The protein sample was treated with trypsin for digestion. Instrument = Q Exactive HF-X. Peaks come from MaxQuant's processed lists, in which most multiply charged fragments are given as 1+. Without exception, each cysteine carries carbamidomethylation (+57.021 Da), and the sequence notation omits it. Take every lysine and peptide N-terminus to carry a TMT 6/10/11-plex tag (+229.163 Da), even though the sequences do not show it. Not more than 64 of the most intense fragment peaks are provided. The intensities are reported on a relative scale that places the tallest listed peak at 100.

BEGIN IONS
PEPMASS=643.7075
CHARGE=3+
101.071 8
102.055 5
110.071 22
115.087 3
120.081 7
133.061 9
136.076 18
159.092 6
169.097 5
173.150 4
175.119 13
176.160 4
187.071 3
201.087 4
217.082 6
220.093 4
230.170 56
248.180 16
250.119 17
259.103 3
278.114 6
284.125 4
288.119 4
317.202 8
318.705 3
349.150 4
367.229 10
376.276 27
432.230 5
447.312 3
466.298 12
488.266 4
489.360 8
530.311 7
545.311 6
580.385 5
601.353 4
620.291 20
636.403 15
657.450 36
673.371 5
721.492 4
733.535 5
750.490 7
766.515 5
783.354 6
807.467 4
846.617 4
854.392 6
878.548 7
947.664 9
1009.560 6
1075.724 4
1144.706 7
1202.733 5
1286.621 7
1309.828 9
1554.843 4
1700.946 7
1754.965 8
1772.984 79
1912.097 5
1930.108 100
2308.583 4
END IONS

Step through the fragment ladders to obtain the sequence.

The precursor, m/z 643.7075 with charge state 3+, has neutral mass 1928.101 Da.

y series (read from the C-terminus; start 19.018, water plus a proton):
y1 376.276: +357.258 = K(+229.16)
y2 733.535: +357.259 = K(+229.16)
y3 846.617: +113.082 = L/I
y4 947.664: +101.047 = T
y5 1075.724: +128.060 = Q
y7 1309.828: +234.104 = a gap consistent with A + Y, or F + S, or H + P
Interval from the last y ion to the full peptide (MH+): 619.28 = an unassigned stretch

From the N-terminus, the b series, with one proton (1.007) as its origin:
b1 317.202: +316.195 = S with the terminal +229.16
b 620.291: +303.089 = an unassigned stretch
b 783.354: +163.063 = Y
b 854.392: +71.038 = A

Together the steps give S<gap 303.089>YAQTLKK, with each open stretch written as its mass. Mass does not tell L from I, so L stands for either.

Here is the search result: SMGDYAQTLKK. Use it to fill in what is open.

Gap 303.089 -> MGD (303.089)
Peptide mass: 1928.101 Da (calculated).

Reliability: 0.99
Assigned peaks: y1 = 376.276, y2 = 733.535, y3 = 846.617, y4 = 947.664, y5 = 1075.724, y7 = 1309.828, b1 = 317.202, b4 = 620.291, b5 = 783.354, b6 = 854.392, immonium Q = 101.071, immonium Y = 136.076, cleaved tag = 230.170